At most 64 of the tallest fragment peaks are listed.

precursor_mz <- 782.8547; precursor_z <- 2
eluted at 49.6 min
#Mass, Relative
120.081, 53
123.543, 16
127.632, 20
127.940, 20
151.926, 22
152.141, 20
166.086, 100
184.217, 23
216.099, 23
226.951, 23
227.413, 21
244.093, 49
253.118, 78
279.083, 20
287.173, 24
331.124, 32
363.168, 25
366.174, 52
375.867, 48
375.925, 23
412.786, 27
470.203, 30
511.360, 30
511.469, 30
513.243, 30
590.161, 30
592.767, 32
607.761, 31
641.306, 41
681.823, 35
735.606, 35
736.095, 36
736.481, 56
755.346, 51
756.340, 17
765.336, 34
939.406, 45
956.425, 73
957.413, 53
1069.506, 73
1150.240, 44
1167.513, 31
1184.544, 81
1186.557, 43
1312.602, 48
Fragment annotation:
- y1, 166.086
- y2, 253.118
- b3, 366.174
- b4, 513.243
- b5, 641.306
- b6, 755.346
- b8, 956.425
- b9, 1069.506
- b10, 1184.544
- b10(2+), 592.767
- b11, 1312.602
- y3-18, 363.168
- b8-17, 939.406
- b8-17(2+), 470.203
- b10-17, 1167.513
- int. QS, 216.099
- int. DQ, 244.093
- int. DQS, 331.124
- Imm-F, 120.081
First choice: LDHFQNSNIDQSF
Probability: 99%
Other contenders: none
Molecular formula: C68H97N19O24; Calculated mass: 1563.6954 Da; Bond coverage: 9 of 12; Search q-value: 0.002; From protein: ADP-ribosylation factor GTPase-activating protein 1 (ARFGAP1, Q8N6T3); Protein's organism: Homo sapiens; Stretches of unproven order: L1-H3, S7-N8

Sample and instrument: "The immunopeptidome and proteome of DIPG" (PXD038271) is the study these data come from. The sample analysed here came from Homo sapiens. Sample conditions: strain: SU-DIPG38; material: cultured cells; health: diffuse intrinsic pontine glioma; medium: tumor stem medium; extract: HLA-A2 peptide pull-down (BB7.2); method: Q Exactive Plus, nanoLC-MS/MS DDA. Prep note: protease digestion skipped.